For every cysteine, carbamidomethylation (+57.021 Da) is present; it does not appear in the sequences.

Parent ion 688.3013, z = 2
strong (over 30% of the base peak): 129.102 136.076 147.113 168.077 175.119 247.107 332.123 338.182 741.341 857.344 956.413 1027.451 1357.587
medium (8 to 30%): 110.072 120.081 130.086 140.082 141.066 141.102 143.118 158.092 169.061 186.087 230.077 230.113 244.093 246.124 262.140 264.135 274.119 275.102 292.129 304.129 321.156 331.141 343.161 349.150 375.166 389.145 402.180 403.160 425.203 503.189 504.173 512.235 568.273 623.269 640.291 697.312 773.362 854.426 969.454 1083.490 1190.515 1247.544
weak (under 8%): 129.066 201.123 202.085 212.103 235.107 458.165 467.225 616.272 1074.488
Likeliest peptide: QGYAVCETEYR (very strong)
Intensity explained: 53% | Backbone bonds with an ion: 10 of 10 | Protein match: ATP-dependent RNA helicase (SFRICE_012481, A0A2H1WR82) | Organism: Spodoptera frugiperda | Neutral mass: 1374.588 Da
Explained peaks:
136.076,immonium Y
158.092,a2
168.077,b2-H2O
169.061,b2-NH3
175.119,y1
186.087,b2
235.107,internal YA
292.129,internal GYA
321.156,a3
331.141,b3-H2O
332.123,b3-NH3
338.182,y2
349.150,b3
402.180,b4-H2O
403.160,b4-NH3
467.225,y3
568.273,y4
697.312,y5
857.344,y6
956.413,y7
1027.451,y8
1190.515,y9
1247.544,y10

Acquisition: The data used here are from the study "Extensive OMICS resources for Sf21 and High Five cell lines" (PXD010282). Species listed for the study: Spodoptera frugiperda and Trichoplusia ni. The digesting enzyme was trypsin. The peak lists were processed by MaxQuant, which moves fragments of known charge to their 1+ m/z.